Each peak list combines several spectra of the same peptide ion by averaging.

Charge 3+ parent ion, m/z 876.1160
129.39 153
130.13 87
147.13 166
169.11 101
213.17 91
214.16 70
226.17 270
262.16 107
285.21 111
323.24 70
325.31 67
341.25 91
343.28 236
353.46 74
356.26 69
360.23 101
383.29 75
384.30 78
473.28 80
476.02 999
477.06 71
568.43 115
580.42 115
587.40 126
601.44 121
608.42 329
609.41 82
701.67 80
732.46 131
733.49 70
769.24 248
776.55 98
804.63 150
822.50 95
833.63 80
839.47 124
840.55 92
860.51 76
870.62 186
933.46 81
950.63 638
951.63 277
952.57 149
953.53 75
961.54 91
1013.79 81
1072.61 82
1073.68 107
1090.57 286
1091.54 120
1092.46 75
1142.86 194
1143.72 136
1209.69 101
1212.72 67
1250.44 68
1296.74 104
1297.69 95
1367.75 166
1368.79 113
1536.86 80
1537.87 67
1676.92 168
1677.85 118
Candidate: KPDFLMQTEPQVFDPREPQPVK (confidence 0.99)
Molecular formula: C119H184N30O35S | Bonds covered: 12 of 21 | Stretches of unproven order: K1-P2, F4-L5, P10-V12, F13-D14, P15-E17, P18-Q19, P20-V21
Fragment annotation: 130.13 y1-NH3 | 147.13 y1 | 226.17 b2 | 323.24 b3-H2O | 325.31 y3-H2O | 341.25 b3 | 343.28 y3 | 476.02 y8²⁺ | 568.43 y5 | 601.44 b5 | 732.46 b6 | 733.49 b6 iso1 | 769.24 y13²⁺ | 833.63 y14²⁺ | 860.51 b7 | 950.63 y8 | 951.63 y8 iso1 | 961.54 b8 | 1013.79 y17²⁺ | 1072.61 b9-H2O | 1090.57 b9 | 1091.54 b9 iso1 | 1142.86 b19²⁺ | 1212.72 y10 | 1536.86 y13 | 1537.87 y13 iso1 | 1676.92 b14 | 1677.85 b14 iso1

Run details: The sample was prepared from Zea mays. The technique used to fragment the peptides was HCD. Fragment tolerance: 0.5 m/z.